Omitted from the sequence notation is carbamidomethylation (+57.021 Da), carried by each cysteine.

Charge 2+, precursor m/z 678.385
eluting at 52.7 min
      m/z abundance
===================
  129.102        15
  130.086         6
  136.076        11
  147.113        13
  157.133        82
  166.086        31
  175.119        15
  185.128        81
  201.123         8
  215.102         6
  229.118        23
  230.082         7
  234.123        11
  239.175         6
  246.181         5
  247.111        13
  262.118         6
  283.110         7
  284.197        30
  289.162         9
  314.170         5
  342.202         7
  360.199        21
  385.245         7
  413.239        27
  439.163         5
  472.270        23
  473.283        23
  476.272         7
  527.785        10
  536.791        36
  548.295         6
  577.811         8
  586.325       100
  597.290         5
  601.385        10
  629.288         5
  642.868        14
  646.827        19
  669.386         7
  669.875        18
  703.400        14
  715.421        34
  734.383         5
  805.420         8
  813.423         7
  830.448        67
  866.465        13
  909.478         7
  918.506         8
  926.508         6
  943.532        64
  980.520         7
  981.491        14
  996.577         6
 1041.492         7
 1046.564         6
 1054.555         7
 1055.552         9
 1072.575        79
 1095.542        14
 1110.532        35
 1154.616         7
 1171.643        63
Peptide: AIVELDNKLANR
Chance of being right: 0.99
Mods: none | Formula: C58H102N18O19 | Explained intensity: 74% | Bond coverage: 10 of 11 | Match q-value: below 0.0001 | Protein's organism: Bacteroides intestinalis | Neutral mass: 1354.755 Da
Peaks accounted for: a2 = 157.133 | y1 = 175.119 | b2 = 185.128 | int VE-CO = 201.123 | int VE = 229.118 | b3 = 284.197 | y2 = 289.162 | int IVE = 342.202 | y3 = 360.199 | a4 = 385.245 | b4 = 413.239 | y8²⁺ = 472.270 | y4 = 473.283 | y9-H2O²⁺ = 527.785 | y9²⁺ = 536.791 | y10-NH3²⁺ = 577.811 | y10²⁺ = 586.325 | y11²⁺ = 642.868 | prec-H2O²⁺ = 669.386 | prec-NH3²⁺ = 669.875 | y6 = 715.421 | y7-NH3 = 813.423 | y7 = 830.448 | b8-NH3 = 866.465 | y8-NH3 = 926.508 | y8 = 943.532 | b9 = 996.577 | y9-H2O = 1054.555 | y9-NH3 = 1055.552 | y9 = 1072.575 | y10-NH3 = 1154.616 | y10 = 1171.643
Further peaks fit a co-eluting peptide: VM[Oxidation]EDYGAVTEVK (2+), giving y1 = 147.113 | y2 = 246.181 | b2 = 247.111 | y4 = 476.272 | y7 = 703.400 | y9 = 981.491 | y10 = 1110.532

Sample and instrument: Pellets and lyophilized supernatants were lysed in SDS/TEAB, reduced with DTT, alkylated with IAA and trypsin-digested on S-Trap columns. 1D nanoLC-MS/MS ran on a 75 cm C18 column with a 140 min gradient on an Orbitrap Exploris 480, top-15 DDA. Protease: trypsin. The mass spectrometer used was Orbitrap Exploris 480, with HCD as the fragmentation method.